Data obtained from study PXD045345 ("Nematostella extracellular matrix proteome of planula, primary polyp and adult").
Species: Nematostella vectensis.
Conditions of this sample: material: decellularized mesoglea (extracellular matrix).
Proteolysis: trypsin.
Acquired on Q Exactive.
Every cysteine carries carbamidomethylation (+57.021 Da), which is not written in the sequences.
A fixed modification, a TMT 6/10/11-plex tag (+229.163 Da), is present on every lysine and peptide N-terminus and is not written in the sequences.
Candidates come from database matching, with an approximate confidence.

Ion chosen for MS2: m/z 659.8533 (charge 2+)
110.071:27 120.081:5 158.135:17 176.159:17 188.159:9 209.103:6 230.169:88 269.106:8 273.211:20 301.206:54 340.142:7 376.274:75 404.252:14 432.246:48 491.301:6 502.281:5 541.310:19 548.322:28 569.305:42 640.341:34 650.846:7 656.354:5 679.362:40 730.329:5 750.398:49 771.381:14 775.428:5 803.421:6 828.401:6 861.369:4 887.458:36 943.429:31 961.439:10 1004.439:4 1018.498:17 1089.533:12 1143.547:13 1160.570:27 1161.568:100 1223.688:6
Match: AMHAMGDK [0.99]
PTMs: only the fixed ones | Elemental formula: C50[13C]8H97N13[15N]2O15S2 | Calculated mass: 1317.6939 Da | Intensity explained: 73% | Cleavages seen: 7 of 7 | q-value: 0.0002 | Neutral mass: 1317.692 Da | Stretches of unproven order: none
What each peak is: H immonium 110.071 | int(HA) 209.103 | tag ion 230.169 | int(MH) 269.106 | a1+ 273.211 | b1+ 301.206 | int(MHA) 340.142 | y1+ 376.274 | a2+ 404.252 | b2+ 432.246 | y2+ 491.301 | a3+ 541.310 | y3+ 548.322 | b3+ 569.305 | b4+ 640.341 | precursor-H2O++ 650.846 | y4+ 679.362 | y5+ 750.398 | b5+ 771.381 | b6+ 828.401 | y6+ 887.458 | b7+ 943.429 | y7+ 1018.498